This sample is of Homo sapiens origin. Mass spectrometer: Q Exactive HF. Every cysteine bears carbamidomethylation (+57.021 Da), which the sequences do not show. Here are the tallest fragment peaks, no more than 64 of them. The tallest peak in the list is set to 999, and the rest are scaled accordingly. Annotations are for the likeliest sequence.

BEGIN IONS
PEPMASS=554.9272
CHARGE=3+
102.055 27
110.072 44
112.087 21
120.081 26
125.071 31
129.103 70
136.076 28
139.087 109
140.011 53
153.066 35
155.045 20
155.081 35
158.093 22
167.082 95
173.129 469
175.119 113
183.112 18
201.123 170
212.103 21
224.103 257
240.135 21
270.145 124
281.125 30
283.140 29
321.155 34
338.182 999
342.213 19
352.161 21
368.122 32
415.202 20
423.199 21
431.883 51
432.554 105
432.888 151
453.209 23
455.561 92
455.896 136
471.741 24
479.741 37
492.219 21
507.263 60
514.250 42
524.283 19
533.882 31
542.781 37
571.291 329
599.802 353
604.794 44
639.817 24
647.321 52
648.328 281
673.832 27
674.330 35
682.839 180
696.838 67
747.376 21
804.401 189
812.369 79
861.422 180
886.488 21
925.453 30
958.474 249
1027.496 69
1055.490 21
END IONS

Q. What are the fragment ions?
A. y1+ +R (175.119), y2+ +Y (338.182), y3+ +D (453.209), y6++ +GYR (415.202), y7++ +L (471.741), y8++ +A (507.263), y9++ +A (542.781), y10++ +G (571.291), y11++ +G (599.802), y12++ +P (648.328), y12+++ (432.554), b2+ +SL (201.123), b3+ +S[+79.9663] (368.122), y1-NH3+ (158.093), y2-NH3+ (321.155), y6-NH3+ (812.369), y7-NH3+ (925.453), y12-NH3++ (639.817), y13-H3PO4++ (682.839), b2-H2O+ (183.112), b3-H3PO4+ (270.145), a2+ (173.129), internal PG (155.081), internal PGG (212.103), internal PGGA (283.140), internal GYRD (492.219), imm R-NH3 (112.087), imm Y (136.076), y12+++ 13C (432.888)

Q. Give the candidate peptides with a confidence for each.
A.
  SLS[+79.9663]PGGAALGYRDYR [0.99]